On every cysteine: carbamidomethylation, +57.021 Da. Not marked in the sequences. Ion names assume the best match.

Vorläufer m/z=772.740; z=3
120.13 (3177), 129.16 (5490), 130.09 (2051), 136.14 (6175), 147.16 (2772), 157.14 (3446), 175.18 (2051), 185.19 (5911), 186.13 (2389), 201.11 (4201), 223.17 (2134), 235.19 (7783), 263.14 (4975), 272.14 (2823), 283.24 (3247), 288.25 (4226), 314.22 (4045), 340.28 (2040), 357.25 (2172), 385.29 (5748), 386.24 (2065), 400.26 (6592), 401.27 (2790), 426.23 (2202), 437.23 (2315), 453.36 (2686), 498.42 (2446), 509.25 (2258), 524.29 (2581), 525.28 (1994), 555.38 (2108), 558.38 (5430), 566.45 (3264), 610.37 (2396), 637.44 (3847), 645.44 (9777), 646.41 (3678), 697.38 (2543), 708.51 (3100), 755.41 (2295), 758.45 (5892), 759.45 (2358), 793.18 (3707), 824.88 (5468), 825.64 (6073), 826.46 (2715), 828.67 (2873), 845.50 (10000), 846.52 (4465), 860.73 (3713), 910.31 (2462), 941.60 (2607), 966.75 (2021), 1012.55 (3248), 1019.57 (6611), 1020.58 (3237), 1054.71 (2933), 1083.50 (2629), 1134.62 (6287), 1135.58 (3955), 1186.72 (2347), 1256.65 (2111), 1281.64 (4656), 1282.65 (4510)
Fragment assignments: 147.16 [y1], 509.25 [y5], 610.37 [y6], 697.38 [y7], 941.60 [y9], 1012.55 [y10], 1083.50 [y11], 824.88 [y17++], 860.73 [y18++], 910.31 [y19++], 966.75 [y20++], 185.19 [b2], 314.22 [b3], 385.29 [b4], 498.42 [b5], 129.16 [y1-H2O], 157.14 [a2], 357.25 [a4], 386.24 [b4 M+1]
Peptide call: IAEAIVAPGKGILAADESTGTM[Oxidation]GK - 99%
Modifications: oxidation on M22 | Calculated monoisotopic mass: 2315.2043 Da | Matched intensity: 26% | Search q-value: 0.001 | Precursor neutral mass: 2315.198 Da | Residues the ladder does not order: I1-A2, P8-L13, D16-E17, G20-G23

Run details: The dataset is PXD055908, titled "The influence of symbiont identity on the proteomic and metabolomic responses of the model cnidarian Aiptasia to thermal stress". Sample from Exaiptasia diaphana. Sample details: material: host tissue fraction (symbionts removed). The digestion used trypsin. These are HCD spectra acquired on Orbitrap Fusion Lumos. Fragment tolerance: 0.5 m/z.